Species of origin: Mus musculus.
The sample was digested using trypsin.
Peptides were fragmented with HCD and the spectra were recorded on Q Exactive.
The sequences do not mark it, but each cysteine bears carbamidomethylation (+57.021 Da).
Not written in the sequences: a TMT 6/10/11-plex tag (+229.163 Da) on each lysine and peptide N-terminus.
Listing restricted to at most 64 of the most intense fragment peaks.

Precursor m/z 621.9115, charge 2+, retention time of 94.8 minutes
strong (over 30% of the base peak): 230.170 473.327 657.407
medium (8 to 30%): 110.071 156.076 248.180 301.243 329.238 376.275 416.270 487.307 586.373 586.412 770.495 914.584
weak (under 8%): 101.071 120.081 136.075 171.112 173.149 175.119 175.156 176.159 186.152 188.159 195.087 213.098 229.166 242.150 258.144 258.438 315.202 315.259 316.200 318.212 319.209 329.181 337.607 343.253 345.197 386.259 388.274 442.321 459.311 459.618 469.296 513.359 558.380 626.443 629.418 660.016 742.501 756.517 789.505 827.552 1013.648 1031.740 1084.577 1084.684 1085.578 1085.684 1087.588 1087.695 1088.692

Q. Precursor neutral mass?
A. A neutral mass of 1241.808 Da follows from (m/z − 1.00728) × 2.

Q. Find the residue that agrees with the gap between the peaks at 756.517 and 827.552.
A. Delta = 71.035; match: alanine (A) (residue mass 71.037).

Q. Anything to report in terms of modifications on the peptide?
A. None.

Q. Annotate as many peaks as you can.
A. 376.275 [y1+]; 473.327 [y2+]; 586.412 [y3+]; 756.517 [y5+]; 827.552 [y6+]; 914.584 [y7+]; 329.238 [b1+]; 416.270 [b2+]; 487.307 [b3+]; 586.373 [b4+]; 657.407 [b5+]; 770.495 [b6+]; 469.296 [b3-H2O+]; 301.243 [a1+]; 388.274 [a2+]; 459.311 [a3+]; 558.380 [a4+]; 629.418 [a5+]; 742.501 [a6+]; 171.112 [AV internal]; 242.150 [AVA internal]; 258.144 [SAV internal]; 329.181 [SAVA internal]; 230.170 [whole tag]

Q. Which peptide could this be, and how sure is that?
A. VSAVALPK
Probability: 0.99